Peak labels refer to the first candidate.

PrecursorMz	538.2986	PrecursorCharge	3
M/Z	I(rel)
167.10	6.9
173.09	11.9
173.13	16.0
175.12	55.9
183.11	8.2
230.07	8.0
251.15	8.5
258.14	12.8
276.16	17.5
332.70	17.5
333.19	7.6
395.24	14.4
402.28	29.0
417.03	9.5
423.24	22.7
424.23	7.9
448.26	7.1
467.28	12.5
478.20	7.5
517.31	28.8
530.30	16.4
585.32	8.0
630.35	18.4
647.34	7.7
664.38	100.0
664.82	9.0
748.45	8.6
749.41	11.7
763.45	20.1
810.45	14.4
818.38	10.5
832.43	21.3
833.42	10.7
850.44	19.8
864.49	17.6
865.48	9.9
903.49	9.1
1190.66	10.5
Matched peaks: 173.09 -> b2; 175.12 -> y1; 251.15 -> int LH; 332.70 -> y5^2; 395.24 -> a4; 402.28 -> y3; 423.24 -> b4; 517.31 -> y4; 647.34 -> y5-17; 664.38 -> y5; 749.41 -> b7; 763.45 -> y6; 832.43 -> b8-18; 833.42 -> b8-17; 850.44 -> b8; 864.49 -> y7; 1190.66 -> y10
Best candidate: ATLHPTQTVFDVKR
Assignment confidence: near certain
Alternatives: -
Calculated monoisotopic mass: 1611.8733 Da; Precursor error: +0.4 ppm; Share of listed intensity explained: 64%; Neutral mass: 1611.874 Da; Specificity: one end was not made by the enzyme

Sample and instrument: Experimental condition: organism: Plasmodium falciparum. The digesting enzyme was trypsin. Fragmentation: HCD.